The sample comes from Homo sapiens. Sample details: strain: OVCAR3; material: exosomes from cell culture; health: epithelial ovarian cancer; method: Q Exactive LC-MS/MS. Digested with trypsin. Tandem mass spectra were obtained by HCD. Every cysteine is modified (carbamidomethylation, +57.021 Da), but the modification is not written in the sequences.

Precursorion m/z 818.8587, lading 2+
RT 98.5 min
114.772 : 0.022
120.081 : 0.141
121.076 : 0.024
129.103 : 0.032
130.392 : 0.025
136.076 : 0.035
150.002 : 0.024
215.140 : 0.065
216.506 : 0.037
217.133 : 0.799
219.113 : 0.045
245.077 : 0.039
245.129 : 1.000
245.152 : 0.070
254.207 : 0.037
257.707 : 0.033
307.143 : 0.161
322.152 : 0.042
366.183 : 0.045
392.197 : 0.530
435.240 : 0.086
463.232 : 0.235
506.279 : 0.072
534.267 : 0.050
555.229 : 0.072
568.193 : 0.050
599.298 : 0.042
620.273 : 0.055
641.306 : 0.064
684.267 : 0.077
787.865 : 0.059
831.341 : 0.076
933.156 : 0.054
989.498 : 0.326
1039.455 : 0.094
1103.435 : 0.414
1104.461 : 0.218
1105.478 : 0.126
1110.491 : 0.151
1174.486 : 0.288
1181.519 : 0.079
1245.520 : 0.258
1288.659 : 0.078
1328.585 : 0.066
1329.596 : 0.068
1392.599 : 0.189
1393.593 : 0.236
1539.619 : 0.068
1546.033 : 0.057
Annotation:
307.143  y2
555.229  y4
684.267  y5
831.341  y6
1103.435  y9
1174.486  y10
1245.520  y11
1392.599  y12
245.129  b2
392.197  b3
463.232  b4
534.267  b5
129.103  y1-H2O
620.273  y5-CH4SO
1039.455  y9-CH4SO
1110.491  y10-CH4SO
1181.519  y11-CH4SO
1328.585  y12-CH4SO
217.133  a2
435.240  a4
506.279  a5
219.113  internal FA
366.183  internal FFA
120.081  imm(F)
1329.596  y12-CH4SO 13C
1393.593  y12 13C
Interpretation: PFFAAGNTFEM[Oxidation]TCK - 99%
Molecular formula: C73H105N17O22S2; Calculated mass: 1635.7062 Da; Explained intensity: 77%; Protein: Prostaglandin F2 receptor negative regulator (PTGFRN, Q9P2B2); Taxon: Homo sapiens; Neutral mass: 1635.703 Da